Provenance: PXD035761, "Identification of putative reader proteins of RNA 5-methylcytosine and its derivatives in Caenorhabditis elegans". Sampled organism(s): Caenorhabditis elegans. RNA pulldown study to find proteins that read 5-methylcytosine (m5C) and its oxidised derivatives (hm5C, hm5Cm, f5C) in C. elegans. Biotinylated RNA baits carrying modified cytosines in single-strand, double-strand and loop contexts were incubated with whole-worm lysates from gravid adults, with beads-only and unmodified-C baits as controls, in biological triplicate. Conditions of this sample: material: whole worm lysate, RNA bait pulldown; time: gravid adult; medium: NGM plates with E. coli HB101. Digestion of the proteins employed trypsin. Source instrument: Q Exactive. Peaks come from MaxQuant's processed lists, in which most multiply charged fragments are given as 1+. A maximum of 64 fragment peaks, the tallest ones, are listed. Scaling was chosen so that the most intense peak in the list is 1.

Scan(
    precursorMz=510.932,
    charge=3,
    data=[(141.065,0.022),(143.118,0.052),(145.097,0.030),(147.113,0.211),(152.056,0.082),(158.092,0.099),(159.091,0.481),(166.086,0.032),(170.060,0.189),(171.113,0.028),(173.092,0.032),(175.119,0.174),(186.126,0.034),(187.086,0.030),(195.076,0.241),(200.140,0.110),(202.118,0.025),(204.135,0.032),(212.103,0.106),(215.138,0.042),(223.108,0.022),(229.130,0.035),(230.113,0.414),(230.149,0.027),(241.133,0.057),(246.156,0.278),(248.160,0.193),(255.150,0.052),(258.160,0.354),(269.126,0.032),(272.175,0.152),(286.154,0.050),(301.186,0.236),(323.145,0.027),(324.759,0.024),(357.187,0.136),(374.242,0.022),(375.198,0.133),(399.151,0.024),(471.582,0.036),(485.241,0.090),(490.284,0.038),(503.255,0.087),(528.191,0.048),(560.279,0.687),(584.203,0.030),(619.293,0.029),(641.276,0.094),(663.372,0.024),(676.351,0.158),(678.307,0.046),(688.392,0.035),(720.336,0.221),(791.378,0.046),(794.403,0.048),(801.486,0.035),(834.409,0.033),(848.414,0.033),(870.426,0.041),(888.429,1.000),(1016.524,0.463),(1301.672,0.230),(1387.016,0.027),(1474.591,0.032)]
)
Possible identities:
#1 TQWVKPDGEEITK [0.99]
Formula: C68H107N17O23; Theoretical neutral mass: 1529.7726 Da; Explained intensity: 51%; Bonds covered: 8 of 12; Source protein: WW domain-containing protein ZK1098.1 (prp-40, P34600); Residues: 149-161
Peak annotations: 888.429 (y8), 159.091 (imm. W), 1016.524 (y9), 230.113 (b2), 258.160 (int(WV-CO)), 1301.672 (y11), 147.113 (y1), 248.160 (y2), 676.351 (y6), 212.103 (b2-H2O), 641.276 (int(PDGEEI)), 286.154 (int(WV)), 528.191 (int(PDGEE)), 791.378 (y7), 215.138 (int(IT)), 870.426 (y8-H2O), 490.284 (y4), 230.149 (y2-H2O), 202.118 (a2), 399.151 (int(PDGE))